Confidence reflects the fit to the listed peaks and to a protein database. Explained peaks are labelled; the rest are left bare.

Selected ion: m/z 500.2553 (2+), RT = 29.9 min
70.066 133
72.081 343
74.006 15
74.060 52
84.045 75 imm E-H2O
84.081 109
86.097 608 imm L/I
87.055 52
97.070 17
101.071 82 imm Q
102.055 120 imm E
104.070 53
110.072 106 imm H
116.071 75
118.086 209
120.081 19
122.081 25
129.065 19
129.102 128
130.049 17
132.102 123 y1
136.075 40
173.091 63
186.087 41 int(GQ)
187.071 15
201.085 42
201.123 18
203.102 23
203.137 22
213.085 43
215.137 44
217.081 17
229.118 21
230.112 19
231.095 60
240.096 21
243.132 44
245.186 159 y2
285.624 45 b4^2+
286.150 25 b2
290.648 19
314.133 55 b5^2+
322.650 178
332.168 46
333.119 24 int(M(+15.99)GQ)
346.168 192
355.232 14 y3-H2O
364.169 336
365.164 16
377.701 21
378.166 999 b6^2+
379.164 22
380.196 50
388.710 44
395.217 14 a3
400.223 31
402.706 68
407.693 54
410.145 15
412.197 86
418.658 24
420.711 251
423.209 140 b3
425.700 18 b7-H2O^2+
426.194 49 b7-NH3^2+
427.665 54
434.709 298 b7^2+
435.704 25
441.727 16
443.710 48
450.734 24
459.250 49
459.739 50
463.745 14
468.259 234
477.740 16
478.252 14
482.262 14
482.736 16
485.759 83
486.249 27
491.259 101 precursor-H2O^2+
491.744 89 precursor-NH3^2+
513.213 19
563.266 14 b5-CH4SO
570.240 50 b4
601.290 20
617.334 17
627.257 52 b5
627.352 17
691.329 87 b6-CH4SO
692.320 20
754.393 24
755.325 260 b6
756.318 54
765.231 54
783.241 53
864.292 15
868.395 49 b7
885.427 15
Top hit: REHM(+15.99)GQLL - 99%
Mods: oxidation on M4; Monoisotopic mass: 998.4967 Da; Share of listed intensity explained: 47%; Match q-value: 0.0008; Protein's organism: Homo sapiens

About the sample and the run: Sample origin: Homo sapiens. Experimental condition: strain: HMy2.C1R transfected with HLA-B*40:02; material: B lymphoblastoid cells; extract: HLA class I-bound peptides (W6/32 immunoaffinity, acid elution). Digestion enzyme: none used. Run on Q Exactive, fragmented with HCD.